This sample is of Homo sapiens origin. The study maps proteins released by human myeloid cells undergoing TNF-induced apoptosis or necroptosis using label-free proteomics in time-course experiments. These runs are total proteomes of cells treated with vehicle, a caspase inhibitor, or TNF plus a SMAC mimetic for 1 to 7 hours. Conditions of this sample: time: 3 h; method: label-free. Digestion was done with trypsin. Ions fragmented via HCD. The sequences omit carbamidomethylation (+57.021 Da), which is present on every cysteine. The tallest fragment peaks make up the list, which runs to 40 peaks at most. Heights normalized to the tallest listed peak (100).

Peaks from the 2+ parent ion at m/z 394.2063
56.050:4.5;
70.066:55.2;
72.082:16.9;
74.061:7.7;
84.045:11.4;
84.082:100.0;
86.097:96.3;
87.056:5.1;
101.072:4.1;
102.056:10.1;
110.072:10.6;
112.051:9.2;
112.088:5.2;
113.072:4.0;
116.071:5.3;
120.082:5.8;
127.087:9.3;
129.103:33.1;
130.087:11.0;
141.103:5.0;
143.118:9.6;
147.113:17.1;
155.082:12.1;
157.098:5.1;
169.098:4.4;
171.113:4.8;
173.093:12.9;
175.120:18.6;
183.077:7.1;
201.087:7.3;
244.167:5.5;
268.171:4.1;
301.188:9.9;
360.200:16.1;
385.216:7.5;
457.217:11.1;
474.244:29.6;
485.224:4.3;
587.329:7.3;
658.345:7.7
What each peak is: 175.12 [y1 +R], 360.20 [y3 +GQ], 474.24 [y4 +N], 587.33 [y5 +I], 201.09 [b2 +EA], 457.22 [y4-17], 183.08 [b2-18], 102.06 [a1], 173.09 [a2], 84.05 [Imm-E-18], 86.10 [Imm-L/I], 87.06 [Imm-N], 101.07 [Imm-Q], 112.09 [Imm-R-17]
Assignment: EAINGQR, 95%
Modified residues: none; Error: -0.5 ppm; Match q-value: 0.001; Source protein: Chromatin assembly factor 1 subunit A (CHAF1A, Q13111); Organism: Homo sapiens; Measured neutral mass: 786.398 Da; Stretches of unproven order: E1-A2, G5-Q6